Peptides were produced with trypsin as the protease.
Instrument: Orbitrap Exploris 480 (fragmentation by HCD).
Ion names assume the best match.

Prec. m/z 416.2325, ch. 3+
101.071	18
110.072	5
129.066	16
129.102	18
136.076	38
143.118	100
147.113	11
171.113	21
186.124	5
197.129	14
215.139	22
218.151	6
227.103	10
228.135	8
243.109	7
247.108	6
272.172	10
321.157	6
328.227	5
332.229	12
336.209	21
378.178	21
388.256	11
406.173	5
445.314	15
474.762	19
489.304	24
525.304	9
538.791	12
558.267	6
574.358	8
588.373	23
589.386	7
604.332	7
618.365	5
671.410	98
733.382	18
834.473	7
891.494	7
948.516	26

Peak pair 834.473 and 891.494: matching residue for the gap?
That is a gap of 57.021, so it matches glycine (G) (residue mass 57.021).

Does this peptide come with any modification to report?
No modifications to list.

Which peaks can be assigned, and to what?
143.118 is a2 | 671.410 is y6 | 136.076 is imm(Y) | 948.516 is y9 | 336.209 is y6^2 | 171.113 is b2 | 474.762 is y9^2 | 101.071 is GA-CO internal | 129.102 is y1-H2O | 129.066 is GA internal | 445.314 is y4 | 538.791 is y11^2 | 332.229 is y3 | 147.113 is y1 | 227.103 is PE internal | 525.304 is PEIGK internal | 228.135 is b3 | 574.358 is y5 | 891.494 is y8 | 834.473 is y7 | 243.109 is GAGG internal | 558.267 is b7-H2O | 186.124 is GK internal

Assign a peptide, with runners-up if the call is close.
GLGAGGYPEIGKK
P(correct): 0.99

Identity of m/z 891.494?
It is y8 at m/z 891.494: the last 8 residues (GYPEIGKK), charge 1+.

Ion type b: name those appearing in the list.
b2 and b3.

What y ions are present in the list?
y1, y3, y4, y5, y6, y7, y8, y9 and y11.